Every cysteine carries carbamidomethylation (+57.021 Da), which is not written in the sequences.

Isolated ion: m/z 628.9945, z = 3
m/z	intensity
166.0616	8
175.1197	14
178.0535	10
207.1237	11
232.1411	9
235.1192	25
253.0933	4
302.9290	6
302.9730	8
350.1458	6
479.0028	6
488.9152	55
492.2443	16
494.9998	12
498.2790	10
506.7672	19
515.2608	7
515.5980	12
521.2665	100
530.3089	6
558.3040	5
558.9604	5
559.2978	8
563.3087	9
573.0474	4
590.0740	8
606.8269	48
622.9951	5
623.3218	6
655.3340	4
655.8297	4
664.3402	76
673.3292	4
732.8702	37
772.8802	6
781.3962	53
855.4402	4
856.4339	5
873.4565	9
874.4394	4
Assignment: [-17.0265]-QVLPHDSLPANSQPSRR, probability 99%
Share of listed intensity explained: 75%
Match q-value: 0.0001
Taxon: Homo sapiens
Precursor neutral mass: 1883.962 Da
Peak labels:
166.0616	8	n/a
175.1197	14	y1
178.0535	10	n/a
207.1237	11	int(PH-CO)
232.1411	9	n/a
235.1192	25	int(PH)
253.0933	4	int(HD)
302.9290	6	n/a
302.9730	8	n/a
350.1458	6	int(PHD)
479.0028	6	n/a
488.9152	55	n/a
492.2443	16	n/a
494.9998	12	n/a
498.2790	10	y4-NH3
506.7672	19	y9^2
515.2608	7	n/a
515.5980	12	n/a
521.2665	100	b10^2
530.3089	6	a5
558.3040	5	b5
558.9604	5	y15^3
559.2978	8	y15^3 M+1
563.3087	9	y10^2
573.0474	4	n/a
590.0740	8	n/a
606.8269	48	y11^2
622.9951	5	prec-H2O^3
623.3218	6	prec-NH3^3
655.3340	4	y12-H2O^2
655.8297	4	y12-NH3^2
664.3402	76	y12^2
673.3292	4	b6
732.8702	37	y13^2
772.8802	6	y14-NH3^2
781.3962	53	y14^2
855.4402	4	b8-H2O
856.4339	5	b8-NH3
873.4565	9	b8
874.4394	4	n/a

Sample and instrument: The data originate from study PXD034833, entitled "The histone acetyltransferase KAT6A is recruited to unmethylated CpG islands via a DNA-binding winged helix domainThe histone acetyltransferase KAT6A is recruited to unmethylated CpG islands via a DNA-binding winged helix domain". The sample was prepared from Homo sapiens. The proteins underwent trypsin digestion. The spectra come from Q Exactive HF, and fragmentation was by HCD.